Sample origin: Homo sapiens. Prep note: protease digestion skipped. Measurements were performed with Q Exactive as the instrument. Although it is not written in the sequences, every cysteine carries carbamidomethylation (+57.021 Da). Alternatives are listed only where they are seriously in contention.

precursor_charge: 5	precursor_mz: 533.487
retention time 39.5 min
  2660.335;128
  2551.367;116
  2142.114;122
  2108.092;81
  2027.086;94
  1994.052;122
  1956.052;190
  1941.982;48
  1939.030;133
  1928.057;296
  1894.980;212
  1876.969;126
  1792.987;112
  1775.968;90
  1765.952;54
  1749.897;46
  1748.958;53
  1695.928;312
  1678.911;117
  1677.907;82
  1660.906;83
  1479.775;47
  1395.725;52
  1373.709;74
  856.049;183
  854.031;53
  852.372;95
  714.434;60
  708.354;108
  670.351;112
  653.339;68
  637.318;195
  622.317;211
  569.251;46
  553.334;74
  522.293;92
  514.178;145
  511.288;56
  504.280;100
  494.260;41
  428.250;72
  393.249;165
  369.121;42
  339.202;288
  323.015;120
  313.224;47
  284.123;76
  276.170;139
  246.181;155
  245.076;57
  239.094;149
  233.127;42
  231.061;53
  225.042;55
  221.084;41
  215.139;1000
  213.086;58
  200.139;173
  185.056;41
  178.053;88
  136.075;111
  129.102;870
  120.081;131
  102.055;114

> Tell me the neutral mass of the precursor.
Neutral mass: 2662.399 Da; formula: (m/z − 1.00728) × 5.

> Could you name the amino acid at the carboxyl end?
V (valine).

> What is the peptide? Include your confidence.
AKIDQNVEELKGRLTPYADEFKV (0.99)

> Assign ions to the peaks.
1695.928 (b15+), 1928.057 (a17+), 1894.980 (y16+), 637.318 (y5+), 1956.052 (b17+), 200.139 (b2+), 393.249 (y3+), 246.181 (y2+), 1939.030 (b17-NH3+), 120.081 (imm. F), 1876.969 (y16-H2O+), 1994.052 (y17+), 2142.114 (b19+), 1678.911 (b15-NH3+), 102.055 (imm. E), 1792.987 (b16+), 670.351 (b6+), 136.075 (imm. Y), 708.354 (y6+), 504.280 (y4-H2O+), 2027.086 (b18+), 522.293 (y4+), 1775.968 (b16-NH3+), 2108.092 (y18+), 428.250 (b4+), 1765.952 (y15+), 1395.725 (y12+), 313.224 (b3+)

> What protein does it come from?
Apolipoprotein A-IV (APOA4, P06727), residues 188 to 210.

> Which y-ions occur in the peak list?
y2, y3, y4, y5, y6, y12, y15, y16, y17 and y18.

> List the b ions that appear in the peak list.
b2, b3, b4, b6, b15, b16, b17, b18 and b19.

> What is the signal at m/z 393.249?
The signal at m/z 393.249 corresponds to y3+, namely the last 3 residues (FKV), charge 1+.